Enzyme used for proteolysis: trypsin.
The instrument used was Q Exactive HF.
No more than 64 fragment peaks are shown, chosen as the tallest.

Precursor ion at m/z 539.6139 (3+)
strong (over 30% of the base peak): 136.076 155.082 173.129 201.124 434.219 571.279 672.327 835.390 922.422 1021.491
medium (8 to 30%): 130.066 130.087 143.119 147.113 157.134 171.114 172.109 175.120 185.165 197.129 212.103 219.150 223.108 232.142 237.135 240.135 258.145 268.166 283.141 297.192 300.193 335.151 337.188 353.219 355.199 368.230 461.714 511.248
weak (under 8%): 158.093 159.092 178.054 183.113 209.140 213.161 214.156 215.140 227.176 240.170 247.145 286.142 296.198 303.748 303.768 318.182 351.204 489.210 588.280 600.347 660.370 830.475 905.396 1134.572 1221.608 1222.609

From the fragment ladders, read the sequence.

For the precursor at m/z 539.6139 in charge state 3+, the neutral mass is 1615.820 Da.

y ladder as read from the C-terminus, with water plus a proton (19.018) as the base:
y1 175.120: +156.102 = R
y2 335.151: +160.031 = C(+57.02)
y3 434.219: +99.068 = V
y4 571.279: +137.060 = H
y5 672.327: +101.048 = T
y6 835.390: +163.063 = Y
y7 922.422: +87.032 = S
y8 1021.491: +99.069 = V
y9 1134.572: +113.081 = L/I
y10 1221.608: +87.036 = S
Intact peptide (MH+) less the final y ion: 395.22 = a gap (residues unknown)

Reading, N- to C-terminus: [395.22 Da]SLVSYTHVC[+57.0215]R (unresolved stretches are given as masses). Each L may be isoleucine.

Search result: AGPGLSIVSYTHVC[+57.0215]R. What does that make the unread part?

The gap of 395.22 is AGPGL, calculated 395.217.
Its calculated mass is 1615.814 Da, and the precursor gives 1615.820.

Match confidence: high, 99%
Annotated peaks: 922.422: y7, 155.082: GP internal, 173.129: LS-CO internal, 1021.491: y8, 136.076: imm Y, 201.124: LS internal, 571.279: y4, 672.327: y5, 434.219: y3, 835.390: y6, 175.120: y1, 212.103: GPG internal, 258.145: GLS internal, 143.119: GL-CO internal, 335.151: y2, 185.165: IV-CO internal, 171.114: GL internal, 283.141: b4, 240.135: GLS-H2O internal, 268.166: PGL internal, 300.193: SIV internal, 355.199: PGLS internal, 461.714: y7^2, 511.248: y8^2, 237.135: HV internal, 286.142: y4^2, 1134.572: y9, 1221.608: y10, 905.396: y7-NH3, 213.161: IV internal, 489.210: SYTH internal, 183.113: LS-H2O internal, 209.140: HV-CO internal, 158.093: y1-NH3